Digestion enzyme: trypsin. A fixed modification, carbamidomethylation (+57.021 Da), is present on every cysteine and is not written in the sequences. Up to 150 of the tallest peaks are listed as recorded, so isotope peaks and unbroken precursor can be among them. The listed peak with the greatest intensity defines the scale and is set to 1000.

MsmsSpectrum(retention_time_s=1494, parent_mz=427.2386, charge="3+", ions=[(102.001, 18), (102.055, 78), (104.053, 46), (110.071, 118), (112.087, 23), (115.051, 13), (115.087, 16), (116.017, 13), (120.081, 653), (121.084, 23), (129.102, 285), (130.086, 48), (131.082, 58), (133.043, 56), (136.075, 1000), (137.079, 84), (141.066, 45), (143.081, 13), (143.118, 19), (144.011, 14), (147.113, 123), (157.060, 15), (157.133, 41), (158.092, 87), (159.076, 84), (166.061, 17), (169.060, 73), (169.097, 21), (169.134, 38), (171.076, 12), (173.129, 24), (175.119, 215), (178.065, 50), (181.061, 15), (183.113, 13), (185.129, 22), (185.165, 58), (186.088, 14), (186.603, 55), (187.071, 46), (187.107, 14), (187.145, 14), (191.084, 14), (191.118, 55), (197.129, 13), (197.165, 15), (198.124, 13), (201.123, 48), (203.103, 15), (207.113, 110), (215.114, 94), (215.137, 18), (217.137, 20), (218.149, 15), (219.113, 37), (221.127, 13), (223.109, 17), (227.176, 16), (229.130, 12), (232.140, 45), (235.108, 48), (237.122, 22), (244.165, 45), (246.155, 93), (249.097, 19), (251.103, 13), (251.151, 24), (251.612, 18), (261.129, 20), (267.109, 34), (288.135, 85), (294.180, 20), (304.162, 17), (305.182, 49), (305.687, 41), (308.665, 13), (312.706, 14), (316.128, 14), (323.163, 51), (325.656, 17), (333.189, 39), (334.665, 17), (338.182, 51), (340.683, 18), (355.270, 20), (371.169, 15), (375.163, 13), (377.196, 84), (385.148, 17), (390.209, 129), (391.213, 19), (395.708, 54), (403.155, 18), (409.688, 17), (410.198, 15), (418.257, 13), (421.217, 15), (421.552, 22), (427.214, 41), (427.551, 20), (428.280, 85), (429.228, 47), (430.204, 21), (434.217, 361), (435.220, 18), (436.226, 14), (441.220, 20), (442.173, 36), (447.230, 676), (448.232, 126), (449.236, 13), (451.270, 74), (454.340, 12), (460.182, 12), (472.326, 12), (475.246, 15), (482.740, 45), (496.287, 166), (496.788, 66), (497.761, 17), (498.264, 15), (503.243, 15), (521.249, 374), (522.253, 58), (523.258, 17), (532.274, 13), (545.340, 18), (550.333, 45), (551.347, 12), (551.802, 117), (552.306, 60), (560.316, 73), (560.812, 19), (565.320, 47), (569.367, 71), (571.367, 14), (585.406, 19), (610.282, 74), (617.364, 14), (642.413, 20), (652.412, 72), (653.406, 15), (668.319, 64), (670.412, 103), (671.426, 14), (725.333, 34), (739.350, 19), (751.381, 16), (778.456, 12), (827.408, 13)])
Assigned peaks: 112.087 imm. R-NH3; 136.075 imm. Y; 137.079 imm. Y isotope; 158.092 y1-NH3; 169.134 b3-H2O++; 175.119 y1; 186.603 y4-H2O++; 187.107 y4-H2O++ isotope; 215.114 y2-NH3; 232.140 y2; 333.189 y3; 355.270 b3; 390.209 y4; 391.213 y4 isotope; 430.204 y5-NH3; 447.230 y5; 448.232 y5 isotope; 449.236 y5 2nd isotope; 454.340 b4; 569.367 b5; 642.413 a6; 670.412 b6
Top candidate: KIIVDTYGGTGR, 99%
Modifications: none
Error: +0.6 ppm
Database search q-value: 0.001
Residues whose order the peaks leave open: K1-I3